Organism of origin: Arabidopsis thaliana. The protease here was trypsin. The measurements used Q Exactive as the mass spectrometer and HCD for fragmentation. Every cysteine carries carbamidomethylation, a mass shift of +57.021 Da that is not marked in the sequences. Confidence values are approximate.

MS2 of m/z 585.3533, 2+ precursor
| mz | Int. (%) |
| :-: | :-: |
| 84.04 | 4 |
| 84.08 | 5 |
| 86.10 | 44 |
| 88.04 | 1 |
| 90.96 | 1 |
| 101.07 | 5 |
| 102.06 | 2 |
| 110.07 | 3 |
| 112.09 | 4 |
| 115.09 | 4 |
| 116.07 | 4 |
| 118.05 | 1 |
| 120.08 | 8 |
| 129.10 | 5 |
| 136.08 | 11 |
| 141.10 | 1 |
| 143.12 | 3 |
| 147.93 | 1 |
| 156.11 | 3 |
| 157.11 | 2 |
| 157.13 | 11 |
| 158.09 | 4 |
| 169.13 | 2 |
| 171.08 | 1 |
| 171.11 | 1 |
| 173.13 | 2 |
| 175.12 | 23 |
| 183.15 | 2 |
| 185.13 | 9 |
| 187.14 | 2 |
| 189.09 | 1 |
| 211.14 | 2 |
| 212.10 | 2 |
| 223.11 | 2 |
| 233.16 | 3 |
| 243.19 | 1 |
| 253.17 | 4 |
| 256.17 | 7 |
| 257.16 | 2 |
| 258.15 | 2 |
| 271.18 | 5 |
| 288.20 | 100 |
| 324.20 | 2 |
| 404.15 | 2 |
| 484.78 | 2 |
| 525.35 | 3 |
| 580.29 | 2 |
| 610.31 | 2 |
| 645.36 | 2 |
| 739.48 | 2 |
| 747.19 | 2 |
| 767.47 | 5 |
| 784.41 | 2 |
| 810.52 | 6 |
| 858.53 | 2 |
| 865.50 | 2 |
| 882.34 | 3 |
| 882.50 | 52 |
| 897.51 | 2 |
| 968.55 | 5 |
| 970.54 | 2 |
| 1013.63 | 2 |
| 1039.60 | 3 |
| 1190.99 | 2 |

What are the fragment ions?
288.20: y2+; 882.50: b8+; 86.10: imm(L/I); 175.12: y1+; 157.13: a2+; 185.13: b2+; 256.17: b3+; 271.18: y2-NH3+; 767.47: b7+; 968.55: y8-NH3+; 158.09: y1-NH3+; 112.09: imm(R-NH3); 84.04: imm(E-H2O); 1039.60: y9-NH3+; 525.35: b5+; 897.51: y7-NH3+; 645.36: y5+; 102.06: imm(E); 739.48: a7+; 484.78: y8-NH3++; 157.11: y1-H2O+; 88.04: imm(D)

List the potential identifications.
LAALRLEDLR (confidence 0.99)

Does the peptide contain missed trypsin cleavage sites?
1, namely after R5.

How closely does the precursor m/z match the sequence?
Referenced to the computed m/z of 585.3537, the error is -0.6 ppm.

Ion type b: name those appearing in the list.
b2, b3, b5, b7 and b8.

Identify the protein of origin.
Ribulose bisphosphate carboxylase large chain (rbcL, O03042), residues 130 to 139; the same sequence is also encoded elsewhere (other genes: 1).